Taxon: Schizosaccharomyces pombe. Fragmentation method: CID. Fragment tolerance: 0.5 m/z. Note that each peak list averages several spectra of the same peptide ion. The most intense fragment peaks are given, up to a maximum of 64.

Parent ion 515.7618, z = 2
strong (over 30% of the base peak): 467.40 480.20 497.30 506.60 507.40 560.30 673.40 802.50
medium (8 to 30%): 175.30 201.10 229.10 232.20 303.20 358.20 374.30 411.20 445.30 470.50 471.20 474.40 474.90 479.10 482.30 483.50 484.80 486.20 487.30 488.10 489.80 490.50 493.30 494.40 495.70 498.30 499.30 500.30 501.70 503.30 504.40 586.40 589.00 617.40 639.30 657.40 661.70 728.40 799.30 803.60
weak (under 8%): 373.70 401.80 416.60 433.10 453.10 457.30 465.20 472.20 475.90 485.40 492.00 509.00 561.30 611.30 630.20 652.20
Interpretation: DIELDAAAGR, near certain
Share of listed intensity explained: 47% | Protein: DNA replication licensing factor mcm2 (mcm2, P40377) | Residues the ladder does not order: D1-I2
Ion assignments:
| m/z | ion |
|---|---|
| 175.30 | y1 |
| 232.20 | y2 |
| 303.20 | y3 |
| 374.30 | y4 |
| 445.30 | y5 |
| 560.30 | y6 |
| 673.40 | y7 |
| 802.50 | y8 |
| 401.80 | y8^2 |
| 229.10 | b2 |
| 358.20 | b3 |
| 471.20 | b4 |
| 586.40 | b5 |
| 657.40 | b6 |
| 728.40 | b7 |
| 639.30 | b6-H2O |
| 201.10 | a2 |
| 506.60 | p-H2O^2 |
| 472.20 | b4 13C |
| 561.30 | y6 13C |
| 803.60 | y8 13C |